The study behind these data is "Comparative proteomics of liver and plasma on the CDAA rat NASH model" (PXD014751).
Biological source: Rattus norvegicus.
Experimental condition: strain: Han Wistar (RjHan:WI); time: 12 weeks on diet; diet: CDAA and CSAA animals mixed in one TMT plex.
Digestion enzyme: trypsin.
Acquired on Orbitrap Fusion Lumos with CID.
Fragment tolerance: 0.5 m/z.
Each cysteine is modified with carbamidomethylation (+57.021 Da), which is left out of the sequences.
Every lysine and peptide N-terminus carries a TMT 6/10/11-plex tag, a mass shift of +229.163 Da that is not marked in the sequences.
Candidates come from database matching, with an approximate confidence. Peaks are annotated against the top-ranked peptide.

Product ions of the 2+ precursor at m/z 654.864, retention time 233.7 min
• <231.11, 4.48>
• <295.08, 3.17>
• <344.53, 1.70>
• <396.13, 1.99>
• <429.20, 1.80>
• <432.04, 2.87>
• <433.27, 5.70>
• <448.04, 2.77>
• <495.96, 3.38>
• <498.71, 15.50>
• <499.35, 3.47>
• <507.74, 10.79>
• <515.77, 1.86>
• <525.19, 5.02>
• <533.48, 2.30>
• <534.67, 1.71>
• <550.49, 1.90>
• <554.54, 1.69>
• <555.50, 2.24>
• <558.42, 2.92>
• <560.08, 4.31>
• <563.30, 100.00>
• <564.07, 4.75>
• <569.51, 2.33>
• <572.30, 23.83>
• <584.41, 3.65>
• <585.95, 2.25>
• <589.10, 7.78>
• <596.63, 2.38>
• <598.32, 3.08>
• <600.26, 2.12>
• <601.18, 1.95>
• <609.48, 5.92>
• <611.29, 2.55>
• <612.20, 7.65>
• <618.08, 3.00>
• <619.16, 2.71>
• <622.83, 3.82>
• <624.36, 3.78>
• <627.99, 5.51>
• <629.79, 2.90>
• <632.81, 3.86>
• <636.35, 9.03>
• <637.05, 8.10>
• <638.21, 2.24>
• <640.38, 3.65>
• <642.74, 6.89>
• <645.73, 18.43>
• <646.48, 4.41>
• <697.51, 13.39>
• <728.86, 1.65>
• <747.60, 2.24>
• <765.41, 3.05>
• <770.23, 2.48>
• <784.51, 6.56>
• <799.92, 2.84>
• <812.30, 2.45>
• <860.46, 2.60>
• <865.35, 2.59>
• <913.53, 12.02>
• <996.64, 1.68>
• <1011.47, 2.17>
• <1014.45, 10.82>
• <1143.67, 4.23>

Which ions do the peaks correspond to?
[(295.08, "y_2"), (396.13, "y_3"), (525.19, "y_4"), (584.41, "b_4"), (612.20, "y_5"), (645.73, "precursor-H2O(2+)"), (697.51, "b_5"), (784.51, "b_6"), (913.53, "b_7"), (996.64, "b_8-H2O"), (1014.45, "b_8"), (1143.67, "b_9")]

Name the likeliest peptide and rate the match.
GLAILSETEF
Match confidence: high, 99%

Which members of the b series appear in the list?
b4, b5, b6, b7, b8 and b9.

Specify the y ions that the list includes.
y2, y3, y4 and y5.